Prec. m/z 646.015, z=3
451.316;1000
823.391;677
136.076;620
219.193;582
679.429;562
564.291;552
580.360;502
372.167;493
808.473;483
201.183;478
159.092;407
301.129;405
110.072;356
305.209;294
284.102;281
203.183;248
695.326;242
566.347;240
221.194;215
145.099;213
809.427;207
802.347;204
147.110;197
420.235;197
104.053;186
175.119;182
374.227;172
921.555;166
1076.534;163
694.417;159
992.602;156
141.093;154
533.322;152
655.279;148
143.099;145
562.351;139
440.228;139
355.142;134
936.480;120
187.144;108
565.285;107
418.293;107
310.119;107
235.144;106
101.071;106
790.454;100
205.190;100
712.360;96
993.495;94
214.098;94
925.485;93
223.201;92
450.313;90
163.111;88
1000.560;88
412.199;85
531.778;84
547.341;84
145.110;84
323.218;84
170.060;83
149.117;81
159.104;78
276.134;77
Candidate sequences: {"[iTRAQ8plex]-GSDMQIGTYVEK[iTRAQ8plex]": "99%"}
Intensity explained: 35%
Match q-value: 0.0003
Organism: Penaeus vannamei
Measured neutral mass: 1935.023 Da
Assignments: 451.32: y1, 580.36: y2, 679.43: y3, 1000.56: y6, 564.29: b3, 695.33: b4, 823.39: b5, 936.48: b6, 993.50: b7, 562.35: y2-H2O, 1076.53: b8-H2O, 101.07: immonium Q, 104.05: immonium M, 136.08: immonium Y

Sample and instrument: Material from Penaeus vannamei was analysed. Proteins were proteolysed with trypsin. Instrument | Q Exactive HF.